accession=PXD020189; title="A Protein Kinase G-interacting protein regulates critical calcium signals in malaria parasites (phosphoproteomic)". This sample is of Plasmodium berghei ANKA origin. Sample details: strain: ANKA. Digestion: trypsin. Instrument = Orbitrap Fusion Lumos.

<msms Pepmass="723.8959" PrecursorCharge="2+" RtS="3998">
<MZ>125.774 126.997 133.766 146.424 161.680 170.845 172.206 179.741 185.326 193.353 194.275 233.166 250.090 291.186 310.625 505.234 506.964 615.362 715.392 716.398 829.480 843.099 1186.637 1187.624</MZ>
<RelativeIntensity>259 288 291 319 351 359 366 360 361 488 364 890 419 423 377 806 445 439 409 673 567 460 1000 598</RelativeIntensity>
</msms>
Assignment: IFDEIIVNAADVK
Confidence: 90%
Mods: none | Elemental formula: C66H107N15O21 | Calculated monoisotopic mass: 1445.7766 Da | Matched intensity: 38% | Bond coverage: 4 of 12 | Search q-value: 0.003 | Protein match: DNA topoisomerase 2 (PBANKA_1011400, A0A509AJ99) | Protein positions: 62-74 | Residues whose order the peaks leave open: I1-F2, D3-E4, V7-K13
What each peak is:
233.166 a2
505.234 b4
715.392 parent-NH3(2+)
716.398 y7
829.480 y8
1186.637 y11